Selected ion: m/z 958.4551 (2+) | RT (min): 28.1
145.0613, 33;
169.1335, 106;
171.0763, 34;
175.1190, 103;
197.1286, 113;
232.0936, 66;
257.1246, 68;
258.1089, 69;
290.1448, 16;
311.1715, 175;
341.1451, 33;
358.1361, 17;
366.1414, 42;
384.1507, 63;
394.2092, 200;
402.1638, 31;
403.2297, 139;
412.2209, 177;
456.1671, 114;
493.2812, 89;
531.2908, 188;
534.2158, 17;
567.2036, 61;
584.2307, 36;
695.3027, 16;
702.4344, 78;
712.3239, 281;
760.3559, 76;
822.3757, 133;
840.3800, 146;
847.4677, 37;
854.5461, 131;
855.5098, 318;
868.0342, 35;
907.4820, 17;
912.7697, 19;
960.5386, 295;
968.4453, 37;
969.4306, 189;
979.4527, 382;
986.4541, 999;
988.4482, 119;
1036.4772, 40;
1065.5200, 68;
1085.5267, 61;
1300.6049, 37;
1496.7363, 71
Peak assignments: 403.23 y3, 531.29 y5, 760.36 y7, 986.45 y9, 1085.53 y10, 1300.60 y12, 1496.74 y14, 145.06 b2, 232.09 b3, 257.12 y2-H2O, 258.11 y2-NH3, 968.45 y9-H2O, 969.43 y9-NH3, 402.16 b5-H2O, 712.32 b8-H2O, 169.13 internal PV-CO, 197.13 internal PV, 311.17 internal PVN, 341.15 internal PEN, 358.14 internal NDGA, 412.22 internal TPVN, 584.23 internal PENDGA
Leading candidate: SGSSTPVNTVPENDGAKQQ (high)
Mods: none
Mass error: +1.9 ppm
Explained intensity: 54%
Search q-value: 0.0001
Precursor neutral mass: 1914.896 Da

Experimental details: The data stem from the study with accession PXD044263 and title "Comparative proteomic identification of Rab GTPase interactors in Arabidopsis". This sample is of Arabidopsis thaliana origin. Sample conditions: strain: Col-0; material: roots; treatment: naphthyl acetic acid; dose: 5 µM; time: 3 days after treatment (17 days growth); medium: 0.3x Murashige and Skoog, 1% sucrose, liquid; extract: anti-GFP co-immunoprecipitation of crosslinked microsomes. Digestion of the proteins employed trypsin. These spectra were measured on Q Exactive.